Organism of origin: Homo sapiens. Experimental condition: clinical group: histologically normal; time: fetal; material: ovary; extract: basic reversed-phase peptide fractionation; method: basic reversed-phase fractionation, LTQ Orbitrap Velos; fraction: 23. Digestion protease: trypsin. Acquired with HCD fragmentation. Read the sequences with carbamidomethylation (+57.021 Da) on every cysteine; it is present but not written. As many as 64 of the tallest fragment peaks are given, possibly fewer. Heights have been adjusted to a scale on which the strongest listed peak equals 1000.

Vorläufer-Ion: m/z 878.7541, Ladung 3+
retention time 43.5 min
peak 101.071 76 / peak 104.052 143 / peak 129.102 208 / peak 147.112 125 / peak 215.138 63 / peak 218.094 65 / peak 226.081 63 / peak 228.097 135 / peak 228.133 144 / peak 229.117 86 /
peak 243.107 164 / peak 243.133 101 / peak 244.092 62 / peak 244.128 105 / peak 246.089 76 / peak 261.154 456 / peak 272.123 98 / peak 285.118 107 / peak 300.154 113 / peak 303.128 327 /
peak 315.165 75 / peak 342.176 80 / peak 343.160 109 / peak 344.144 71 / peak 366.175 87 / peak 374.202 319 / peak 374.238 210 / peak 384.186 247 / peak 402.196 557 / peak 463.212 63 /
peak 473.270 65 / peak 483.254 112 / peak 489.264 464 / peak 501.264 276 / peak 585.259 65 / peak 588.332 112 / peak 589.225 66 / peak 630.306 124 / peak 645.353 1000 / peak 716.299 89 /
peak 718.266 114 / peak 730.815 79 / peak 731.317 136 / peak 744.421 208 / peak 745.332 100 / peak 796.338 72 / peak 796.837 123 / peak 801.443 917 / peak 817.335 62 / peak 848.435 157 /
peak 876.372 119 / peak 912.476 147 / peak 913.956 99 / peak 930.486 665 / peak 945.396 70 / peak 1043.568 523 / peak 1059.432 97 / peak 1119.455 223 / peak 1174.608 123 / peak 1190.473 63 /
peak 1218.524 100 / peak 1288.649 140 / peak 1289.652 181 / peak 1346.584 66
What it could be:
#1 SSAGVVEDMGGEVQNMLEGVGVDINK | confident, 99%
Modified residues: none
Calculated monoisotopic mass: 2633.2313 Da
Precursor mass error: +3.5 ppm
Bonds covered: 20 of 25
Protein's organism: Homo sapiens
Observed mass: 2633.240 Da
Residues whose order the peaks leave open: S1-G4, G10-E12
Annotated peaks: 645.353 (y6), 801.443 (y8), 930.486 (y9), 402.196 (b5), 1043.568 (y10), 489.264 (y4), 261.154 (y2), 303.128 (b4), 374.202 (a5), 501.264 (b6), 384.186 (b5-H2O), 1119.455 (b12), 374.238 (y3), 129.102 (y1-H2O), 744.421 (y7), 1289.652 (y12 isotope), 243.107 (internal QN), 912.476 (y9-H2O), 228.133 (internal VQ), 104.052 (imm M), 1288.649 (y12), 228.097 (b3-H2O), 147.112 (y1), 630.306 (b7), 1174.608 (y11), 876.372 (b9), 300.154 (internal LEG), 588.332 (y5), 483.254 (b6-H2O), 343.160 (internal DIN), 285.118 (b4-H2O), 244.128 (y2-NH3), 243.133 (internal LE), 1218.524 (b13), 745.332 (b8), 272.123 (internal GVD), 229.117 (internal VE), 342.176 (internal VQN), 246.089 (internal NM), 101.071 (imm Q), 315.165 (internal SAGV), 344.144 (internal VED), 1346.584 (b14), 473.270 (a6), 218.094 (internal NM-CO), 215.138 (internal LE-CO), 226.081 (internal GGE-H2O), 244.092 (internal GGE)